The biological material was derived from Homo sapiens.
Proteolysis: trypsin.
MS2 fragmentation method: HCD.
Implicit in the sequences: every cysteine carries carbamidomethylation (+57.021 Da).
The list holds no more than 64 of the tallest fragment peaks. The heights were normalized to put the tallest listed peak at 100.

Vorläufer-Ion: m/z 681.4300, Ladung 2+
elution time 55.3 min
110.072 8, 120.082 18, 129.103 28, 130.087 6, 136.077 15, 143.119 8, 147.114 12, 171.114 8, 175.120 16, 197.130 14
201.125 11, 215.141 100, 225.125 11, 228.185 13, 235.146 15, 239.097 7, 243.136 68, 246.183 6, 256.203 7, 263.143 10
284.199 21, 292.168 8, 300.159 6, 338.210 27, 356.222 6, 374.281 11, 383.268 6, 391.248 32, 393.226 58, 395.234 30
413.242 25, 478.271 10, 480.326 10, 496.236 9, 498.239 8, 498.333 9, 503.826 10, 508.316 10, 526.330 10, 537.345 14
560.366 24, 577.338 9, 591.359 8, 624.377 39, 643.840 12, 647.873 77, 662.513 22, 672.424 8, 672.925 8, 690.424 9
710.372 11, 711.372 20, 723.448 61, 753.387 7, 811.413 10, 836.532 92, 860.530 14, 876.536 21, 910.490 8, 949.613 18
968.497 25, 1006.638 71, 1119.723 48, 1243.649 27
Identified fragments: 147.114 is y1 +K, 246.183 is y2 +V, 374.281 is y3 +K, 537.345 is y4 +Y, 624.377 is y5 +S, 723.448 is y6 +V, 836.532 is y7 +I, 949.613 is y8 +I, 1006.638 is y9 +G, 503.826 is y9^2, 1119.723 is y10 +L, 560.366 is y10^2, 243.136 is b2 +EI, 356.222 is b3 +L, 413.242 is b4 +G, 526.330 is b5 +I, 129.103 is y1-18, 130.087 is y1-17, 225.125 is b2-18, 338.210 is b3-18, 395.234 is b4-18, 508.316 is b5-18, 215.141 is a2, 498.333 is a5, 672.424 is precursor-18^2, 143.119 is int(LG-28), 171.114 is int(LG), 284.199 is int(ILG), 292.168 is int(YK), 383.268 is int(GIIV), 478.271 is int(VSYK), 136.077 is immonium Y, 672.925 is precursor-18^2+i
Likeliest peptide: EILGIIVSYKVK [99%]
Mods: none | Formula: C65H112N14O17 | Monoisotopic mass: 1360.8330 Da | Cleavages seen: 10 of 11 | Observed mass: 1360.845 Da